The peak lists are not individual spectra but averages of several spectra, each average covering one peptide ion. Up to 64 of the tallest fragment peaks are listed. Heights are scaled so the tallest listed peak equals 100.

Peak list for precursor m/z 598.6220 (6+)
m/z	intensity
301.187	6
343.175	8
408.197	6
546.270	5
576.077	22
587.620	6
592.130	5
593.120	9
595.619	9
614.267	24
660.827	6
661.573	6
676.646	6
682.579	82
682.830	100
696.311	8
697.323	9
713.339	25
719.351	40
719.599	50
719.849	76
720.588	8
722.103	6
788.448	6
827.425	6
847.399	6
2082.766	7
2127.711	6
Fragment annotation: y3 +PGK (301.187); y8 (788.448); y22+++ (827.425); y29^6 (546.270); b5 (614.267); b6 +V (713.339); b17+++ (676.646); b6-NH3 (696.311); p-H2O^6 (595.619)
First choice: WQQGNVFSC(cam)SVM(ox)HEALHNHYTQKSLSLSPGK
Est. probability: 35%
Competing matches: WQQGNVFSC(cam)SVMHEALH(ox)NHYTQKSLSLSPGK, 10%; WQQGNVFSC(cam)SVMHEALHNH(ox)YTQKSLSLSPGK, 10%; WQQGNVFSC(cam)SVMH(ox)EALHNHYTQKSLSLSPGK, 10%; other, 35%
The peaks do not settle the modification site.

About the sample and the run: Precursors were fragmented using HCD.